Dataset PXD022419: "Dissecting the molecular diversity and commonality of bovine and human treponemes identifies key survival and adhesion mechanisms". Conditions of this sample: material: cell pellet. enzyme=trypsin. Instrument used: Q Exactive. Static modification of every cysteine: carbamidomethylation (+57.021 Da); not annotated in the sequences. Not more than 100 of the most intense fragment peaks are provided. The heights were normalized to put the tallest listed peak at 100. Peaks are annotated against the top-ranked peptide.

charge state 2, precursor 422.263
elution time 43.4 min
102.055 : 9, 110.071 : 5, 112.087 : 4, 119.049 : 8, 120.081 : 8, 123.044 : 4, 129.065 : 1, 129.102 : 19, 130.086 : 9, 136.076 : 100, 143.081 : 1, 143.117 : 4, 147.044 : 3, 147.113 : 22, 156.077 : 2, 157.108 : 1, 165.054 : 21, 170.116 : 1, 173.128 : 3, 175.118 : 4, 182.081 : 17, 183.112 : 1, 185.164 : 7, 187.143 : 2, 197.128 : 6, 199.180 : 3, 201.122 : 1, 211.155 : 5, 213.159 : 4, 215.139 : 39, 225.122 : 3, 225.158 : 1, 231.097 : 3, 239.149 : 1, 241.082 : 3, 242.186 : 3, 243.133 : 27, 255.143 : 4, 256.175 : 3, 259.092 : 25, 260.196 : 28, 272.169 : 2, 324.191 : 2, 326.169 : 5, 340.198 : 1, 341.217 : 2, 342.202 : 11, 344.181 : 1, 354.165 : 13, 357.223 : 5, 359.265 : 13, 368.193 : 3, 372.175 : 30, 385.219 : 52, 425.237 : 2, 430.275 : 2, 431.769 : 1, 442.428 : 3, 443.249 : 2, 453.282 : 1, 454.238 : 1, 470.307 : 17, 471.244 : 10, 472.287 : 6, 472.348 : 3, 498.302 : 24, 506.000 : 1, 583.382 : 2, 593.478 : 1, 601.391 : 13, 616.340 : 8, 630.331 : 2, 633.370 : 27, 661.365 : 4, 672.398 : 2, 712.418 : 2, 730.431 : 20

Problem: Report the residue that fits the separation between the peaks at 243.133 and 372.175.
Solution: gap=129.042; residue=glutamate (E); residue mass=129.043

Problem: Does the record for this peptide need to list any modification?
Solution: No, nothing to report.

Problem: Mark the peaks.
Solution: y1 +K = 147.113, y2 +L = 260.196, y3 +V = 359.265, y4 +I = 472.348, y5 +E = 601.391, y6 +E = 730.431, b2 +IE = 243.133, b3 +E = 372.175, y1-H2O = 129.102, y1-NH3 = 130.086, y2-H2O = 242.186, y5-H2O = 583.382, y6-H2O = 712.418, b2-H2O = 225.122, b3-H2O = 354.165, a2 = 215.139, a3 = 344.181, internal-EIV-H2O = 324.191, internal-EIV = 342.202, internal-EEIV = 471.244, immonium E = 102.055

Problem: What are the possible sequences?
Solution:
#1 IEEIVLK	high

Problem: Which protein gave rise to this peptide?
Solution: cysteine-S-conjugate beta-lyase (HMPREF9195_01017, A0AA87TF61, Treponema medium), residues 189 to 195.

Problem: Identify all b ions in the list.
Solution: b2 and b3.